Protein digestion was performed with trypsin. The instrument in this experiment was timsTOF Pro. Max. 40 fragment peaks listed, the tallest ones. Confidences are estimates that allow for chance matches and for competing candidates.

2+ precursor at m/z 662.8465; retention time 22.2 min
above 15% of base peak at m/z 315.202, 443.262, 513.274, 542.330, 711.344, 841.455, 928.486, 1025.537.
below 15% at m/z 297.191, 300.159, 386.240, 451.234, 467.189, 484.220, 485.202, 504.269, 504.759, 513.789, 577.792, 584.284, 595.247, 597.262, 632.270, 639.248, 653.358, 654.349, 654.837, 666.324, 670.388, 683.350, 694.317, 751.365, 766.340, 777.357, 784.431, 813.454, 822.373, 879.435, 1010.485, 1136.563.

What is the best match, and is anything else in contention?
GIEPSGNQVGAPAK (almost certain, 99%)

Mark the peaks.
297.191 y3-H2O | 300.159 b3 | 315.202 y3 | 386.240 y4 | 443.262 y5 | 504.269 y11-H2O++ | 504.759 y11-NH3++ | 513.274 y11++ | 542.330 y6 | 577.792 y12++ | 653.358 y7-NH3 | 670.388 y7 | 766.340 b8-NH3 | 784.431 y8 | 841.455 y9 | 928.486 y10 | 1010.485 b11 | 1025.537 y11 | 1136.563 y12-H2O